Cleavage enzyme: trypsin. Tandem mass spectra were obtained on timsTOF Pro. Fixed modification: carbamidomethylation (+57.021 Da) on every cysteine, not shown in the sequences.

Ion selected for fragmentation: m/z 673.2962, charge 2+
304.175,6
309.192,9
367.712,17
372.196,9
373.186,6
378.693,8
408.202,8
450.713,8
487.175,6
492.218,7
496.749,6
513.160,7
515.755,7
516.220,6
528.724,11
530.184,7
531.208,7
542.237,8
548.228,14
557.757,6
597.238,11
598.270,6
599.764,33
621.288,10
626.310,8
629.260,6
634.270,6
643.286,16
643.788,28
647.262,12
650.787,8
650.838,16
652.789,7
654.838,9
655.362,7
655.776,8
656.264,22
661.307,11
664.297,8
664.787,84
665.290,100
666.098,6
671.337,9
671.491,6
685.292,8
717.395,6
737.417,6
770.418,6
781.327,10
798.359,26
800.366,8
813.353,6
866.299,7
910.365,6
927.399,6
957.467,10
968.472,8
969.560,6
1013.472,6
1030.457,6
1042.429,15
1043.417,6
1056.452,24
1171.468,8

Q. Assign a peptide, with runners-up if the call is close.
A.
1. FRDNQHEEDR	99%

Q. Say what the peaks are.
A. {"548.23": "y4", "685.29": "y5", "813.35": "y6", "1042.43": "y8", "599.76": "y9(2+)", "304.18": "b2", "661.31": "b5", "798.36": "b6", "927.40": "b7", "1056.45": "b8", "528.72": "b8(2+)", "1171.47": "b9", "531.21": "y4-17", "516.22": "b4-17", "643.29": "b5-18", "781.33": "b6-17", "910.37": "b7-17", "664.30": "prec-18(2+)", "664.79": "prec-17(2+)", "665.29": "prec-17(2+) M+1"}

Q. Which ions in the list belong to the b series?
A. b2, b5, b6, b7, b8 and b9.

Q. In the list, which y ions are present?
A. y4, y5, y6, y8 and y9.

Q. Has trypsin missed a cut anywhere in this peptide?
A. Uncut after R2; total 1.